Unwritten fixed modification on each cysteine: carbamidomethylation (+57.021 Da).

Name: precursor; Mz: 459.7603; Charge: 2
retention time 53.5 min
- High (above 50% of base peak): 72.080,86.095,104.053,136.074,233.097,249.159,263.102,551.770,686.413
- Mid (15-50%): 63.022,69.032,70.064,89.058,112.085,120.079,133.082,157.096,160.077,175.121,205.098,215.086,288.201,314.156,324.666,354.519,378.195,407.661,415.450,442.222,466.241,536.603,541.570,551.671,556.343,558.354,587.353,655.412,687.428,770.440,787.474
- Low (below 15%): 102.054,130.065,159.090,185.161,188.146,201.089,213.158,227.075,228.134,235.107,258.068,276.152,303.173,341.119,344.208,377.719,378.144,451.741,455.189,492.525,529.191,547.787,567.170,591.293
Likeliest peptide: MTVGEIIR
Assignment confidence: high, 99%
Modifications: none; Molecular formula: C39H71N11O12S; Explained intensity: 34%; Residues the ladder does not order: G4-I6
Peak assignments: 72.080 (imm V); 86.095 (imm L/I); 104.053 (imm M); 175.121 (y1+); 205.098 (a2+); 215.086 (b2-H2O+); 233.097 (b2+); 288.201 (y2+); 314.156 (b3-H2O+); 587.353 (y5+); 686.413 (y6+); 770.440 (y7-NH3+); 787.474 (y7+)

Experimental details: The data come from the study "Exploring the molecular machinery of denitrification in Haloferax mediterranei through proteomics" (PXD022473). Organism of origin: Haloferax mediterranei ATCC 33500. Sample details: strain: R-4 (ATCC 33500); material: membrane fraction (detergent micelles); genotype: wild type; treatment: anaerobic with 50 mM nitrate (denitrifying); time: 6 days anaerobic incubation; medium: 20% salt water with 0.5% yeast extract; extract: Triton X-100 solubilised membrane proteins; method: reversed-phase peptide LC, positive ESI QTOF, Auto MS/MS. Protease used: trypsin. Fragmentation: CID.